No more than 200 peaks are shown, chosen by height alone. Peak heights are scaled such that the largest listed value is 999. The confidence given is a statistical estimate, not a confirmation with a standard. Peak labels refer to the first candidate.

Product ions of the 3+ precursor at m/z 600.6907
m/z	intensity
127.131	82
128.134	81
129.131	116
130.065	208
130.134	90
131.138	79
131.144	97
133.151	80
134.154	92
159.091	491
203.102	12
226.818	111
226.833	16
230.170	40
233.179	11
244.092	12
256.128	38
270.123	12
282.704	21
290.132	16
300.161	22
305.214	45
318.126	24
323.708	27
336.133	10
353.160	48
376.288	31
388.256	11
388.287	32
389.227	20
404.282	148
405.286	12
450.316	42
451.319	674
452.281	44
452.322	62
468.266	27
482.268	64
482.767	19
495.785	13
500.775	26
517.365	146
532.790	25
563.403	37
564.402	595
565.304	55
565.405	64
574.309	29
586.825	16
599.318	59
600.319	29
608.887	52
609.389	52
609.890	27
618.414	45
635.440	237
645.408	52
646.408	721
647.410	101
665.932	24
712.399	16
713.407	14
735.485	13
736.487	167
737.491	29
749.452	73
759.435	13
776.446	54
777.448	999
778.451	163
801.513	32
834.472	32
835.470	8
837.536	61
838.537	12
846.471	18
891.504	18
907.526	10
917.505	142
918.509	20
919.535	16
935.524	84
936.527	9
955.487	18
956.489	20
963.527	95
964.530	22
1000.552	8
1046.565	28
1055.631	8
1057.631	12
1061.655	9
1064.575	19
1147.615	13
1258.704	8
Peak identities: y1 +K(tmtpro) = 451.319; y2 +L = 564.402; y2++ = 282.704; y3 +A = 635.440; y4 +T = 736.487; y5 +T = 837.536; b1 +(tmtpro)-V = 404.282; b2 +L = 517.365; b3 +E = 646.408; b4 +M = 777.448; b5 +W = 963.527; b6 +T = 1064.575; b4-H2O = 759.435; b6-H2O = 1046.565; b7-H2O = 1147.615; a1 = 376.288; a3 = 618.414; a4 = 749.452; internal TT = 203.102; internal MW-CO = 290.132; internal MW = 318.126; imm(W) = 159.091; tag ion = 305.214; reporter ion = 127.131; reporter ion = 128.134; reporter ion = 129.131; reporter ion = 130.134; reporter ion = 131.138; reporter ion = 131.144; reporter ion = 133.151; reporter ion = 134.154; b1 iso1 = 405.286; y1 iso1 = 452.322; y2 iso1 = 565.405; b3 iso1 = 647.410; y4 iso1 = 737.491; b4 iso1 = 778.451; y5 iso1 = 838.537; b5 iso1 = 964.530
Interpretation: (tmtpro)-VLEMWTTALK(tmtpro) (0.99)
Modified residues: a TMTpro tag on the N-terminus and a TMTpro tag on K10
Theoretical neutral mass: 1799.0512 Da
Mass error: -0.5 ppm
Share of listed intensity explained: 76%
Bond coverage: 9 of 9
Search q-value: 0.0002
Protein: Glutathione S-transferase family protein (gst, Q6MIC7)
Taxon: Bdellovibrio bacteriovorus
Precursor neutral mass: 1799.050 Da
Order taken from the database: none

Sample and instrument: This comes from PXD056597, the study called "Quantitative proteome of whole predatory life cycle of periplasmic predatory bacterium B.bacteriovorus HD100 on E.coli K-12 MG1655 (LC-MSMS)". The analysed material came from Bdellovibrio bacteriovorus HD100. Sample conditions: strain: HD100 and K-12 MG1655; material: cell pellet; genotype: wild type; medium: Ca/HEPES buffer. Cleaved with trypsin. MS used: Orbitrap Fusion Lumos.